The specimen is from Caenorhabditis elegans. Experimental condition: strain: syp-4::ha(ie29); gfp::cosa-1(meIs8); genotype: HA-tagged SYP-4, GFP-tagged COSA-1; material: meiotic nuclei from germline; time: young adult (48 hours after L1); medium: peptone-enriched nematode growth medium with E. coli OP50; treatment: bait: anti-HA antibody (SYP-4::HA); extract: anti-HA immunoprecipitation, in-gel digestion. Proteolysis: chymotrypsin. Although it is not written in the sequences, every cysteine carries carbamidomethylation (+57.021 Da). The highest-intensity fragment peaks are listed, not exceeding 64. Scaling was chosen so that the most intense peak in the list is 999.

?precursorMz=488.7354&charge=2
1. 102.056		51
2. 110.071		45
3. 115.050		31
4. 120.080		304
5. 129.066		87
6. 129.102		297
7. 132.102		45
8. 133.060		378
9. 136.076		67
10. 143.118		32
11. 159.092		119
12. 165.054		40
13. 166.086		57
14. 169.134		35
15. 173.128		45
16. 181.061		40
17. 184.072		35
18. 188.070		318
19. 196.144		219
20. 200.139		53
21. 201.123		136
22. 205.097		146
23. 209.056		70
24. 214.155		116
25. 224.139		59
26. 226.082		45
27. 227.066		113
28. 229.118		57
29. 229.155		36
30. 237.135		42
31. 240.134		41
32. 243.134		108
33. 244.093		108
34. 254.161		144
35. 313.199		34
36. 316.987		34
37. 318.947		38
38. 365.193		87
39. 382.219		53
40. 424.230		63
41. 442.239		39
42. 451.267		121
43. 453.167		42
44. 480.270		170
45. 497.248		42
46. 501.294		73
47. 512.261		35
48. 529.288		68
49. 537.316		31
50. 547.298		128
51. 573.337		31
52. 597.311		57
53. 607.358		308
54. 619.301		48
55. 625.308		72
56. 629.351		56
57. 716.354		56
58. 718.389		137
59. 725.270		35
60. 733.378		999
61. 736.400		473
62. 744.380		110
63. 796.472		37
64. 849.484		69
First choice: DQPRQFW [98%]
Mass error: -0.0 ppm | Share of listed intensity explained: 32% | Bonds covered: 4 of 6 | Protein match: Peroxisomal catalase 1 (ctl-2, Q27487) | Residues: 436-442 | Residues whose order the peaks leave open: D1-Q2, P3-R4
Fragment ions: y5 at 733.378 | imm(F) at 120.080 | y1 at 205.097 | imm(W) at 159.092 | b2-17 at 227.066 | b2 at 244.093 | b5 at 625.308 | PRQF internal at 529.288 | a5 at 597.311 | y5-17 at 716.354 | QPR internal at 382.219 | y4-17 at 619.301 | b2-18 at 226.082 | b4 at 497.248